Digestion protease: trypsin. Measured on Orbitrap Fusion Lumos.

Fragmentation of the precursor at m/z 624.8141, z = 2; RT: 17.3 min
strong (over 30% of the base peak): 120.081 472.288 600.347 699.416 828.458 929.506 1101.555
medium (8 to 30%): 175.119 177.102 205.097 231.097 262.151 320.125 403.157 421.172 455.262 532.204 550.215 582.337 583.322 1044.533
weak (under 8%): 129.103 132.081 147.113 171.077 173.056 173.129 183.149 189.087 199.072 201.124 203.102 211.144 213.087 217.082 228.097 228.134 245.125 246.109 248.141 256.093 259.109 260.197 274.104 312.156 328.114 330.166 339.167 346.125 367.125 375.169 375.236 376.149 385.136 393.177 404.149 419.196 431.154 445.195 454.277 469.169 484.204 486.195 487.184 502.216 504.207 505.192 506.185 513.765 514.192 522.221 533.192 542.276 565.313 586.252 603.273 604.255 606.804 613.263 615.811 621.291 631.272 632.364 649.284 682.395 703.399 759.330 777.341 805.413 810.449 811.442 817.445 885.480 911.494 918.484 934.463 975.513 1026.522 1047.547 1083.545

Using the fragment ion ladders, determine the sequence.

Since the precursor at m/z 624.8141 has charge 2+, its neutral mass is 1247.614 Da.

y ladder from the C-terminus, baseline water + proton = 19.018:
y1 175.119: +156.101 = R
y2 262.151: +87.032 = S
y3 375.236: +113.085 = L/I
y4 472.288: +97.052 = P
y5 600.347: +128.059 = Q
y6 699.416: +99.069 = V
y7 828.458: +129.042 = E
y8 929.506: +101.048 = T
y9 1044.533: +115.027 = D
y10 1101.555: +57.022 = G
Gap from the last y ion to MH+: 147.07 = F

b series from the N-terminal end, starting value H+ (1.007):
b2 205.097: +204.090 = maybe F + G; order not shown
b3 320.125: +115.028 = D
b4 421.172: +101.047 = T
b5 550.215: +129.043 = E
b6 649.284: +99.069 = V
b7 777.341: +128.057 = Q

So the match is FGDTEVQPLSR, and its mass works out to 1247.615 Da. The masses do not tell L from I, so that choice is not read from the ladders.

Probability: 99%
Peak annotations: F immonium (120.081), int(GD) (173.056), int(LS-CO) (173.129), y1 (175.119), a2 (177.102), int(PL-CO) (183.149), int(DT-CO) (189.087), int(DT-H2O) (199.072), int(LS) (201.124), int(TE-CO) (203.102), b2 (205.097), int(PL) (211.144), int(TE-H2O) (213.087), int(DT) (217.082), int(VQ) (228.134), int(TE) (231.097), y2-NH3 (245.125), int(GDT-H2O) (256.093), y2 (262.151), int(GDT) (274.104), int(TEV-H2O) (312.156), b3 (320.125), int(DTE-H2O) (328.114), int(TEV) (330.166), int(DTE) (346.125), y3 (375.236), a4 (393.177), b4-H2O (403.157), b4 (421.172), int(DTEV) (445.195), y4-H2O (454.277), y4-NH3 (455.262), y4 (472.288), y9-H2O(2+) (513.765), a5 (522.221), b5-H2O (532.204), y10-H2O(2+) (542.276), b5 (550.215), y5-H2O (582.337), y5-NH3 (583.322), y5 (600.347), p-H2O(2+) (615.811), a6 (621.291), b6-H2O (631.272), b6 (649.284), y6-NH3 (682.395), y6 (699.416), b7-H2O (759.330), b7 (777.341), y7-H2O (810.449), y7 (828.458), y8-H2O (911.494), y8 (929.506), y9-H2O (1026.522), y9 (1044.533), y10-H2O (1083.545), y10 (1101.555)